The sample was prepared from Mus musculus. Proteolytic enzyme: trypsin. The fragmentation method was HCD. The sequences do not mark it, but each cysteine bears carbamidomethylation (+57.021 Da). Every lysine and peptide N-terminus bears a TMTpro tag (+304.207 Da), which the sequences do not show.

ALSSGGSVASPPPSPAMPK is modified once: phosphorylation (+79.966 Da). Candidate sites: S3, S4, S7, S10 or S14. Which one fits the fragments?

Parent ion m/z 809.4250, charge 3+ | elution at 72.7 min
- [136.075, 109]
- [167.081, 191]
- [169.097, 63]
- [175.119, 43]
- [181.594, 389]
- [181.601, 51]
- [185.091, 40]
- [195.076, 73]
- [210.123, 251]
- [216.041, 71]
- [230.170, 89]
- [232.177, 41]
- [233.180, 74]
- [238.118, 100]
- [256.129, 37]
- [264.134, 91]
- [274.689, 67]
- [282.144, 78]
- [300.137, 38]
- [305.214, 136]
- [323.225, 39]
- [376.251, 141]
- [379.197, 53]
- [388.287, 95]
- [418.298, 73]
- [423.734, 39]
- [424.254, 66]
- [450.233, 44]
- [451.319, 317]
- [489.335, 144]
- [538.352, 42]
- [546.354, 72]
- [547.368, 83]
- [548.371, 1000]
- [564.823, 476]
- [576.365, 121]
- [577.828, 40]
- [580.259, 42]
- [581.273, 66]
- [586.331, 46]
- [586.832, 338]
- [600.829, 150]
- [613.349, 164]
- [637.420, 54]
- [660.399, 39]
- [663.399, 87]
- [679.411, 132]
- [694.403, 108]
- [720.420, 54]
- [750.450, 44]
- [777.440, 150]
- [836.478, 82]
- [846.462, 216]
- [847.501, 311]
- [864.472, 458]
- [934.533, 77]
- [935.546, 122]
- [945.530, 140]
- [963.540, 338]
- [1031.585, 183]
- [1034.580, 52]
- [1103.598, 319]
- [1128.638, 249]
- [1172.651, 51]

It sits on S10: ALSSGGSVAS(ph)PPPSPAMPK. The ion evidence from b7 at 864.472, b8 at 963.540 and b9 at 1034.580 matches a modified S10 and not a modification on S7. y8^2 at 564.823, y7 at 1031.585 and y8 at 1128.638 will fit S10 but will not fit S14. Agreement with b6 at 777.440, b7 at 864.472 and b8 at 963.540 is found for S10 but not for S4.

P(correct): 99%
Annotated peaks: y2 at 548.371, y8^2 at 564.823, b7 at 864.472, b8 at 963.540, b10-H3PO4 at 1103.598, y1 at 451.319, y5 at 847.501, y8 at 1128.638, b7-H2O at 846.462, int PS-H2O at 167.081, y7 at 1031.585, y9^2 at 613.349, b6 at 777.440, b2 at 489.335, b1 at 376.251, b8-H2O at 945.530, whole tag at 305.214, y3 at 679.411, a8 at 935.546, b3 at 576.365, int SPA-H2O at 238.118, int PPS-H2O at 264.134, b4 at 663.399, a7 at 836.478, int PPS at 282.144, y6 at 934.533, y2^2 at 274.689, y5^2 at 424.254, int PPSPAM at 581.273, int PA at 169.097, b5 at 720.420, int PPPS at 379.197, b9 at 1034.580, int PPSPA at 450.233, y4 at 750.450, int PS at 185.091, int PAM at 300.137, int SPA at 256.129